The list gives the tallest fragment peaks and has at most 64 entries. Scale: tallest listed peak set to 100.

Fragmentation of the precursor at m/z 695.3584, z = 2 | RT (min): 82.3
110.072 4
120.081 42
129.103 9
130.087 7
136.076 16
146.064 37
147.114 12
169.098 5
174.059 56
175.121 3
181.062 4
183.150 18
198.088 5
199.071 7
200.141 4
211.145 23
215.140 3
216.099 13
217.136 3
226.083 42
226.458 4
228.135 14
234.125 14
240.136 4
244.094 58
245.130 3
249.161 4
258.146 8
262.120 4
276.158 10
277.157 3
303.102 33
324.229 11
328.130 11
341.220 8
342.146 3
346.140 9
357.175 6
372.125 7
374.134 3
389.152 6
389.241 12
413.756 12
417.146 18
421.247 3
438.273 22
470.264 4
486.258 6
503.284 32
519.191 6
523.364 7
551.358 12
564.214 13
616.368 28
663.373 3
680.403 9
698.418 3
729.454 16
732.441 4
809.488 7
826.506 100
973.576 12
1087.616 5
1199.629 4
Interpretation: [+42.0106]-MENFPIINLEK [99%]
Neutral mass: 1388.702 Da; Order not fixed by the main ion series: none
Identified fragments: 147.114 is y1 | 276.158 is y2 | 389.241 is y3 | 503.284 is y4 | 616.368 is y5 | 729.454 is y6 | 826.506 is y7 | 413.756 is y7 2+ | 973.576 is y8 | 1087.616 is y9 | 174.059 is b1 | 303.102 is b2 | 417.146 is b3 | 564.214 is b4 | 129.103 is y1-H2O | 130.087 is y1-NH3 | 258.146 is y2-H2O | 486.258 is y4-NH3 | 809.488 is y7-NH3 | 1199.629 is y10-NH3 | 146.064 is a1 | 389.152 is a3 | 183.150 is int. PI-CO | 200.141 is int. IN-CO | 211.145 is int. PI | 216.099 is int. EN-CO | 217.136 is int. FP-CO | 226.083 is int. EN-H2O | 228.135 is int. IN | 234.125 is int. NF-CO | 244.094 is int. EN | 245.130 is int. FP | 262.120 is int. NF | 324.229 is int. PII | 341.220 is int. IIN | 438.273 is int. PIIN | 470.264 is int. INLE | 551.358 is int. PIINL | 680.403 is int. PIINLE | 120.081 is imm(F)

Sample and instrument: For digestion, trypsin was used. The spectra were recorded with HCD fragmentation.